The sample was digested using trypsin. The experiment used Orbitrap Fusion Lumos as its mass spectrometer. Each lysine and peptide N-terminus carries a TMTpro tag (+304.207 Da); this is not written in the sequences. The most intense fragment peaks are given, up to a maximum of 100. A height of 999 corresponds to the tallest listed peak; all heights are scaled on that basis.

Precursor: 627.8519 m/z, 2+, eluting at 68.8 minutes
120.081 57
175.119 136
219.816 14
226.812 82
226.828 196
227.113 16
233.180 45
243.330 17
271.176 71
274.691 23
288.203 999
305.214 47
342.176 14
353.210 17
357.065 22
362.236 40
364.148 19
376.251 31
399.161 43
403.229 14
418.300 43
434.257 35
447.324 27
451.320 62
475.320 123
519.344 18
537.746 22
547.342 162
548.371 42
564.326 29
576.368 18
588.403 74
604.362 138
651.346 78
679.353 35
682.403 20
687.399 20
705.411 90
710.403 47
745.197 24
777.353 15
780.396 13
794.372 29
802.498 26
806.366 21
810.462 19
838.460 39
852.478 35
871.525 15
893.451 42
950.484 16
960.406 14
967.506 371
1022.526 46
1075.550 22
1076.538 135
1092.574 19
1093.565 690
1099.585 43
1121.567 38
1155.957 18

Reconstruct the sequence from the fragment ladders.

The 2+ precursor at m/z 627.8519 corresponds to a neutral mass of 1253.689 Da.

Start at 19.018 (water plus a proton) and follow the y series from the C-terminus:
y1 175.119: +156.101 = R
y2 288.203: +113.084 = L/I
y3 403.229: +115.026 = D
y5 651.346: +248.117 = a gap that fits F + T (order open)
y6 780.396: +129.050 = perhaps E
Gap between the last y ion and the whole peptide (MH+): 474.30 = a gap that fits A + V, or G + L/I, after taking off the terminal +304.21 (order open)

Reading from the N-terminal end, the b series starts at a proton (1.007):
b1 362.236: +361.229 = G with the terminal +304.21
b2 475.320: +113.084 = L/I
b3 604.362: +129.042 = perhaps E
b4 705.411: +101.049 = T
b5 852.478: +147.067 = F
b6 967.506: +115.028 = D
How far from the last b ion to MH+ minus water? 269.18 = a gap that fits L/I + R (order open)

Sequence with mass gaps: GL<gap 129.042>TFDLR. Each L may be isoleucine.

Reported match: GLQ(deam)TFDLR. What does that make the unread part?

The gap of 129.042 is Q(deam), calculated 129.043.
The peptide's calculated mass is 1253.694 Da.

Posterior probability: 0.99
Annotated peaks: 288.20 [y(2)], 967.51 [b(6)], 604.36 [b(3)], 175.12 [y(1)], 475.32 [b(2)], 705.41 [b(4)], 651.35 [y(5)], 271.18 [y(2)-NH3], 120.08 [immonium F], 305.21 [intact tag], 362.24 [b(1)], 852.48 [b(5)], 447.32 [a(2)], 687.40 [b(4)-H2O], 364.15 [TFD internal], 576.37 [a(3)], 950.48 [b(6)-NH3], 403.23 [y(3)], 780.40 [y(6)]